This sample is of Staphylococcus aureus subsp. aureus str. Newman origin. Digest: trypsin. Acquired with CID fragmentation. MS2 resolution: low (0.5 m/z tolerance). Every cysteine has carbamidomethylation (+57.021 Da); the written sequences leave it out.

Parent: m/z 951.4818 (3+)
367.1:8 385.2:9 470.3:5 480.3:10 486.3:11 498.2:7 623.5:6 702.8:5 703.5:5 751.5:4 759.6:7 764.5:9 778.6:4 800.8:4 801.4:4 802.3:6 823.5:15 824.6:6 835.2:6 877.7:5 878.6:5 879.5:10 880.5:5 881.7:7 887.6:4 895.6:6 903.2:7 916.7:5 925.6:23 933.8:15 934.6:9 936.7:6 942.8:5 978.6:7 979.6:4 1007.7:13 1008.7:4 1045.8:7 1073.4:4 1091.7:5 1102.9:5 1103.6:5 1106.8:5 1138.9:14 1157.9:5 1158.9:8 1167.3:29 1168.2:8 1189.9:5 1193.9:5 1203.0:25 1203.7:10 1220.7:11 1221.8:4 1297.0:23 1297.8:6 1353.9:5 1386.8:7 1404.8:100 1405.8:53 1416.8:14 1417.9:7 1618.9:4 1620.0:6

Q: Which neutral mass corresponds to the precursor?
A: 2851.424 Da, which is the difference m/z − 1.00728 multiplied by 3.

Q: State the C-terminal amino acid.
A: Lysine (K).

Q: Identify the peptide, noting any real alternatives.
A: FSDVAGADEEKQELIEIVDFLKDNK
Reliability: 0.99

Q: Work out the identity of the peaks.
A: {"y6": 764.5, "y7": 879.5, "y8": 978.6, "y9": 1091.7, "y10": 1220.7, "y15 2+": 916.7, "y19 2+": 1138.9, "y20 2+": 1167.3, "y21 2+": 1203.0, "b16 2+": 881.7, "b23 2+": 1297.0, "y4-H2O": 486.3, "y10-NH3": 1203.7, "y7 iso1": 880.5, "y8 iso1": 979.6, "y10 iso1": 1221.8}

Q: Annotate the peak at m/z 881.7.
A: Ion b16 2+ is the peak at m/z 881.7: the first 16 residues (FSDVAGADEEKQELIE), charge 2+.

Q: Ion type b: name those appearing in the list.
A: b16 and b23.

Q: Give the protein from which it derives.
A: ATP-dependent zinc metalloprotease FtsH (ftsH, A0A0H3KEJ6), residues 164 to 188.